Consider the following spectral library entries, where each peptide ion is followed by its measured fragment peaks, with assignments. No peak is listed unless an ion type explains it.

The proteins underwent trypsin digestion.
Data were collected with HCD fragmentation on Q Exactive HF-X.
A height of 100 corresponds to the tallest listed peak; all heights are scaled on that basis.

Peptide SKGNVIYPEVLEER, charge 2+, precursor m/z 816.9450
BEGIN PEAKS
> 871.4629 100 <y7>
> 1034.5284 98 <y8>
> 1147.6139 85 <y9>
> 216.1372 38 <b2>
> 486.2732 34 <b5>
> 1417.7490 33 <y12>
> 599.3593 33 <b6>
> 762.4251 25 <b7>
> 304.1657 22 <y2>
> 458.2780 22 <a5>
> 469.2473 21 <b5-NH3>
> 271.1435 20 <internal-GNV>
> 175.1212 19 <y1>
> 370.1765 17 <b4-NH3>
> 387.2036 17 <b4>
> 1246.6826 16 <y10>
> 571.3644 13 <a6>
> 158.0944 12 <y1-NH3>
> 582.3346 11 <b6-NH3>
> 384.2286 10 <internal-GNVI>
> 1360.7296 9 <y11>
END PEAKS
Confidence in the match: 0.99

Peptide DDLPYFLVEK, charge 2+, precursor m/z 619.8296
BEGIN PEAKS
> 895.5052 100 <y7>
> 129.1040 55 <y1-H2O>
> 448.2556 55 <y7(2+)>
> 231.0643 51 <b2>
> 521.2836 31 <internal-LPYF>
> 408.1968 28 <internal-PYF>
> 635.3860 27 <y5>
> 798.4525 24 <y6>
> 147.1147 24 <y1>
> 203.0689 19 <a2>
> 375.2276 19 <y3>
END PEAKS
Confidence in the match: 0.99

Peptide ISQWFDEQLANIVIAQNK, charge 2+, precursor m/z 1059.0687
BEGIN PEAKS
> 460.2571 100 <y4>
> 228.1372 72 <internal-NI>
> 573.3429 56 <y5>
> 970.5797 46 <y9>
> 101.0726 40 <immonium Q>
> 672.4125 39 <y6>
> 311.1751 35 <b3-H2O>
> 261.1595 33 <y2>
> 329.1860 26 <b3>
> 216.1010 25 <internal-SQ>
> 1083.6700 24 <y10>
> 899.5432 22 <y8>
> 1603.8750 21 <y14 isotope>
> 515.2707 21 <b4>
> 1455.8025 20 <y13>
> 1602.8732 18 <y14>
> 120.0827 17 <immonium F>
> 389.2238 16 <y3>
> 372.1918 14 <y3-NH3>
> 402.1815 14 <internal-SQW>
> 147.1147 13 <y1>
> 1211.7336 12 <y11>
> 159.0940 12 <immonium W>
END PEAKS
Confidence in the match: 0.99

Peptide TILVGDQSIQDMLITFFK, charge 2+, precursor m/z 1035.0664
BEGIN PEAKS
> 215.1418 100 <b2>
> 328.2272 86 <b3>
> 187.1465 52 <a2>
> 542.3043 42 <y4>
> 1643.8342 31 <y14 isotope>
> 1642.8314 24 <y14>
> 1142.6052 24 <y9>
> 294.1845 19 <y2>
> 1342.7230 16 <y11>
> 185.1672 16 <internal-LV-CO>
> 441.2559 14 <y3>
> 1014.5464 14 <y8>
> 655.3930 13 <y5>
> 427.2982 11 <b4>
> 1255.6948 10 <y10>
> 147.1146 10 <y1>
> 213.1626 10 <internal-LV>
> 899.5184 8 <y7>
> 768.4778 8 <y6>
> 1585.8026 6 <y13>
> 399.3036 6 <a4>
> 1471.7954 6 <y12 isotope>
> 1470.7960 5 <y12>
END PEAKS
Confidence in the match: 0.99

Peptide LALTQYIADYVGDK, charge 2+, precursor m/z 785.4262
BEGIN PEAKS
> 185.1310 100 <b2>
> 1043.5190 80 <y9>
> 767.3663 68 <y7>
> 880.4525 59 <y8>
> 1272.6301 42 <y11>
> 157.1357 38 <a2>
> 319.1644 36 <y3>
> 581.3007 30 <y5>
> 1171.5786 29 <y10>
> 298.2157 28 <b3>
> 215.1421 27 <internal-LT>
> 230.1169 27 <internal-TQ>
> 696.3291 24 <y6>
> 418.2336 24 <y4>
> 1154.5563 23 <y10-NH3>
> 399.2650 20 <b4>
> 147.1149 17 <y1>
> 101.0727 15 <immonium Q>
> 506.2682 14 <internal-LTQY>
> 343.2029 13 <internal-LTQ>
> 325.1917 13 <internal-LTQ-H2O>
> 381.2522 13 <b4-H2O>
END PEAKS
Confidence in the match: 0.99